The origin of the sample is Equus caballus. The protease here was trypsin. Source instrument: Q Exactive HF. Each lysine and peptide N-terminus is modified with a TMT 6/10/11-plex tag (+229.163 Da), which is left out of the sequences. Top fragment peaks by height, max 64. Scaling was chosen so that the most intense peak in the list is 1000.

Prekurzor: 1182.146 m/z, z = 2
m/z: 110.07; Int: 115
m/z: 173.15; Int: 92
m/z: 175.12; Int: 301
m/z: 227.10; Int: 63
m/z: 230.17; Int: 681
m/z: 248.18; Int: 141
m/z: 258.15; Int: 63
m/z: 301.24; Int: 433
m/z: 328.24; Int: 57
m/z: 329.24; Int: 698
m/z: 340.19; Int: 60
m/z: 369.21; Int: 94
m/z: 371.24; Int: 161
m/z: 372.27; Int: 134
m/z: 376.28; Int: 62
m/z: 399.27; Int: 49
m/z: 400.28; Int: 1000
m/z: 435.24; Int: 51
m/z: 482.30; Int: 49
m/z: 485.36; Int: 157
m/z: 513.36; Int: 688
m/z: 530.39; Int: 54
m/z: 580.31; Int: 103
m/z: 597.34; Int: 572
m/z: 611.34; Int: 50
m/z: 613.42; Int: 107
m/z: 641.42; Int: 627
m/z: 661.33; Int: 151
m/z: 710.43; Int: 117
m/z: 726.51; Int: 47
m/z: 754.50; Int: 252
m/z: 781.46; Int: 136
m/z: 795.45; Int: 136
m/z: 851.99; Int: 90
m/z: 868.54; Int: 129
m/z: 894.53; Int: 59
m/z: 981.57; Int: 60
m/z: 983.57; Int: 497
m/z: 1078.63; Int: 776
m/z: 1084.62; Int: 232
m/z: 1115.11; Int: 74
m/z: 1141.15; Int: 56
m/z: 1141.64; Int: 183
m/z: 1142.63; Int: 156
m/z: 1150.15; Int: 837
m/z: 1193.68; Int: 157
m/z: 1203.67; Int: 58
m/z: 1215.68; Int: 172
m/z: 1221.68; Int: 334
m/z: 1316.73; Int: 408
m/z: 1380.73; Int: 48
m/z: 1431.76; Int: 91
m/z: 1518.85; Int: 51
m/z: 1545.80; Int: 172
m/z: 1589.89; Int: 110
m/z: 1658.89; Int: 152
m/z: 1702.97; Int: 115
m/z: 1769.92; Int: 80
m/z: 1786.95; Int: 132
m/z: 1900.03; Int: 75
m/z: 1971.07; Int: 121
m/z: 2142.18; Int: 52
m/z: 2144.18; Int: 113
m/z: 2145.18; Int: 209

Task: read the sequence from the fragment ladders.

The neutral mass is 2362.277 Da for the 2+ precursor at m/z 1182.146.

Reading from the C-terminal end, the y series starts at water plus a proton (19.018):
y1 175.12: +156.10 = R
y3 435.24: +260.12 = tentatively L/I + M(+15.99), or P + Y, order unknown
y5 661.33: +226.09 = tentatively E + P, order unknown
y? 1142.63: +481.30 = residues not identified by this step
y? 1380.73: +238.10 = tentatively H + T, order unknown
Going from the last y ion to the whole peptide (MH+): 982.55 = residues not identified by this step

b series, read from the N-terminus, beginning at a proton (1.007):
b1 329.24: +328.23 = V with the terminal +229.16
b2 400.28: +71.04 = A
b3 513.36: +113.08 = L/I
b4 641.42: +128.06 = Q
b5 754.50: +113.08 = L/I
b6 868.54: +114.04 = N
b7 983.57: +115.03 = D
b8 1084.62: +101.05 = T
b9 1221.68: +137.06 = H
b? 1518.85: +297.17 = residues not identified by this step
b? 1589.89: +71.04 = A
b? 1702.97: +113.08 = L/I

These singly charged ions give only part of the sequence: VALQLNDTH<297.17>AL<226.09><260.12>R. I and L are not distinguished.

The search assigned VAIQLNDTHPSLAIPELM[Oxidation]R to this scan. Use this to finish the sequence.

297.17: PSL, 297.169 by calculation
226.09: PE, 226.095 by calculation
260.12: LM[Oxidation], 260.119 by calculation
The peptide's calculated mass is 2362.288 Da.

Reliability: confident, 99%
Ion assignments:
110.07  H immonium
175.12  y1
227.10  internal PE
230.17  tag ion
301.24  a1
329.24  b1
340.19  internal IPE
369.21  internal PSLA
371.24  y3-CH4SO
400.28  b2
435.24  y3
482.30  internal PSLAI
485.36  a3
513.36  b3
597.34  y5-CH4SO
611.34  b9++
613.42  a4
641.42  b4
661.33  y5
726.51  a5
754.50  b5
781.46  y7-CH4SO
795.45  b13++
851.99  b14++
868.54  b6
981.57  y9-CH4SO
983.57  b7
1078.63  y10-CH4SO
1084.62  b8
1142.63  y10
1150.15  parent-CH4SO++
1193.68  a9
1203.67  b9-H2O
1215.68  y11-CH4SO
1221.68  b9
1316.73  y12-CH4SO
1380.73  y12
1431.76  y13-CH4SO
1518.85  b12
1545.80  y14-CH4SO
1589.89  b13
1658.89  y15-CH4SO
1702.97  b14
1786.95  y16-CH4SO
1900.03  y17-CH4SO
1971.07  y18-CH4SO